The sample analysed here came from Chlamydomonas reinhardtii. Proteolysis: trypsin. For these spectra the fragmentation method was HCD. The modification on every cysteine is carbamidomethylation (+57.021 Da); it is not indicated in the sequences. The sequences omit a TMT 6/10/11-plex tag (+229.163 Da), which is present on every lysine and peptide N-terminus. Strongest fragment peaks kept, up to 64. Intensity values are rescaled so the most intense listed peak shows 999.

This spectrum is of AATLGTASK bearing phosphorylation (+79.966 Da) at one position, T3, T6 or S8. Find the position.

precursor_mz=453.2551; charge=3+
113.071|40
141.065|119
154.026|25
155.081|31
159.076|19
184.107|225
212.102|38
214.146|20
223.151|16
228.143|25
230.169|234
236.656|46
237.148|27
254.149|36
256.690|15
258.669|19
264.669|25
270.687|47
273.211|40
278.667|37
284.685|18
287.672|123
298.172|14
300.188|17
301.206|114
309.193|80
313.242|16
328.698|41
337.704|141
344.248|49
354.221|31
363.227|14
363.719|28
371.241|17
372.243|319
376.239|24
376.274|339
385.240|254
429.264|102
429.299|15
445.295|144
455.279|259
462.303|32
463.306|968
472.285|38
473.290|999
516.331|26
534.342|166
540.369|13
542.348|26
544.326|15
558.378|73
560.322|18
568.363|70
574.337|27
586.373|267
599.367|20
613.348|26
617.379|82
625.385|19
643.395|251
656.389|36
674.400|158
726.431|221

A fit to y2 at 463.306 and y3 at 534.342 is obtained with T6 and not with S8. Take b3 at 473.290, b4 at 586.373 and b5 at 643.395: this evidence fits T6 and not T3. The peptide is AATLGT[Phospho]ASK; the site is T6.

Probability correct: 90%
Next best: AATLGTAS[Phospho]K (confidence 5%)
Fragment assignments (top candidate): b3 (473.290), y2 (463.306), y1 (376.274), b2 (372.243), b4 (586.373), b3-H2O (455.279), b5 (643.395), intact tag (230.169), b6-H3PO4 (726.431), y3 (534.342), y5-H3PO4 (674.400), a3 (445.295), y5-H3PO4++ (337.704), AS-H2O internal (141.065), b1 (301.206), y4-H3PO4 (617.379), y4-H3PO4++ (309.193), a4 (558.378), b4-H2O (568.363), a2 (344.248), a1 (273.211), y3-H2O (516.331), AS internal (159.076), y3-H2O++ (258.669), b5-H2O (625.385), y2-H2O++ (223.151)